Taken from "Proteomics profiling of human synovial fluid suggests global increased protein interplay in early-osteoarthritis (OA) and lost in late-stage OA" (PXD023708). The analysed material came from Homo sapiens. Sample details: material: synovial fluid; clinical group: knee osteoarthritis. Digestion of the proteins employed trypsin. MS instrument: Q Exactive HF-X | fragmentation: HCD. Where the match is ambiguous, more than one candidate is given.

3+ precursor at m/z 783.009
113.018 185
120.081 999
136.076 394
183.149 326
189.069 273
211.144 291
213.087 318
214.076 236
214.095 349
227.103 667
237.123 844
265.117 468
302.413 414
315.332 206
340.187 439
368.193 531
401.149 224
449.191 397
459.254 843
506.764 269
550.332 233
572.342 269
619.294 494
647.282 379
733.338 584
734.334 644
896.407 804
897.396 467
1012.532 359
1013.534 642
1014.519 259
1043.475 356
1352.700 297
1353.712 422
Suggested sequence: GMDPLSTPFDNEFYNGLC(+57.02)NR (0.90)
PTMs: carbamidomethylation on C18; Formula: C101H147N27O34S2; Share of listed intensity explained: 30%; Backbone bonds with an ion: 7 of 19; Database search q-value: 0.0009; Order taken from the database: G1-M2, D3-P4, L5-E12, G16-L17, C18-R20
Marked peaks:
120.081 → imm F
136.076 → imm Y
189.069 → b2+
401.149 → b4+
449.191 → y3+
619.294 → y5+
733.338 → y6+
896.407 → y7+
1043.475 → y8+